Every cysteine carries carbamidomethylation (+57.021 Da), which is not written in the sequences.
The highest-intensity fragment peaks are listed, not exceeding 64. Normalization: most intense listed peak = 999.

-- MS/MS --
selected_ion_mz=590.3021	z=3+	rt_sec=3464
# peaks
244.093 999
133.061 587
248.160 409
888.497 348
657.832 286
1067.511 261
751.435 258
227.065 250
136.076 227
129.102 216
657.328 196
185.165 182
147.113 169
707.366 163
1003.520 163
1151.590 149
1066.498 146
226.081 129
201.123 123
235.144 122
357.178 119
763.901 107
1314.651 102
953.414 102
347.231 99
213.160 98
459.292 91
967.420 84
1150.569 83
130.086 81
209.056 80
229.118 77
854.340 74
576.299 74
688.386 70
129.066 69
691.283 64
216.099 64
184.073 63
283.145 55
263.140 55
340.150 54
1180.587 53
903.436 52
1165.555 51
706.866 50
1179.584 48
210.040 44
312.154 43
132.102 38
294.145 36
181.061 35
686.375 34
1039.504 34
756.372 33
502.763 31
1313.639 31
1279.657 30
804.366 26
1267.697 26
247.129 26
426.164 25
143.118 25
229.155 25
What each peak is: y1+ +K (147.11); y2+ +T (248.16); y3+ +V (347.23); y7+ (751.44); y8+ +H (888.50); y9+ +D (1003.52); y11+ +YF (1313.64); y11++ (657.33); y12++ +V (706.87); b2+ +DQ (244.09); b3+ +I (357.18); y1-H2O+ (129.10); y1-NH3+ (130.09); b2-H2O+ (226.08); b2-NH3+ (227.07); b3-NH3+ (340.15); a2+ (216.10); int(GA) (129.07); int(IV-CO) (185.17); int(VT) (201.12); int(IV) (213.16); int(VY-CO) (235.14); int(VY) (263.14); int(YFD) (426.16); Imm-Y (136.08); y11++ M+1 (657.83)
Peptide: DQIVYFDHGAYLVTK (99%)
Formula: C83H121N19O24; Calculated monoisotopic mass: 1767.8832 Da; Explained intensity: 61%; Bonds covered: 9 of 14; Protein match: Rhamnogalacturonase A/B/Epimerase-like pectate lyase domain-containing protein (SMACR_09511, A0A8S8ZC93); Location: 612-626; Observed mass: 1767.884 Da; Residues whose order the peaks leave open: D1-Q2, Y5-F6, G9-L12

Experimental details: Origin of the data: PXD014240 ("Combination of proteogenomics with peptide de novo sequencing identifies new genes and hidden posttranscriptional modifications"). The sample was prepared from Sordaria macrospora. Recorded for this sample: strain: R19027 (wild type); genotype: wild type; genome: PRJNA391581; material: mycelium; time: 7 days; medium: BMM liquid medium; method: trypsin digestion, pH 8. Digest: trypsin.